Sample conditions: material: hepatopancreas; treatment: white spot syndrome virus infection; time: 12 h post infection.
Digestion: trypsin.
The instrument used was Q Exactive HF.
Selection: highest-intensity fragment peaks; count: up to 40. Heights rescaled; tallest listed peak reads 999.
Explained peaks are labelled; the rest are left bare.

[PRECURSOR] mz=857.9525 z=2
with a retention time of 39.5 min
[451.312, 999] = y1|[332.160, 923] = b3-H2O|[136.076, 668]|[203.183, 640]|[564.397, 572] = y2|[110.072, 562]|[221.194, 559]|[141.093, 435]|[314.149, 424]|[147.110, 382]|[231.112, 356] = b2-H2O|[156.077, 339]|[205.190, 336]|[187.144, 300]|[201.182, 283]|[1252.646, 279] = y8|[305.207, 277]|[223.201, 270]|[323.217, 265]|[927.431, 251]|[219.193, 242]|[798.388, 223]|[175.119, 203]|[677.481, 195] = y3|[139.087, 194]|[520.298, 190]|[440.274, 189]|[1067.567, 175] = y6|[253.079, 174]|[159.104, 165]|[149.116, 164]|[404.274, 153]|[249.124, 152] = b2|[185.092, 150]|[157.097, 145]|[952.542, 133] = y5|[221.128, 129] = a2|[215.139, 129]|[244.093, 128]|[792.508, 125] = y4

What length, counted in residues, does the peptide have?
Number of residues: 12.

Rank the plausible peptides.
FTTIGQDC(+57.02)DILK(+304.21) (99%)

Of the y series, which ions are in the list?
y1, y2, y3, y4, y5, y6 and y8.

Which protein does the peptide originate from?
beta-N-acetylhexosaminidase (C7M84_009892, A0A423T5V8), residues 53 to 64.

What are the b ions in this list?
b2.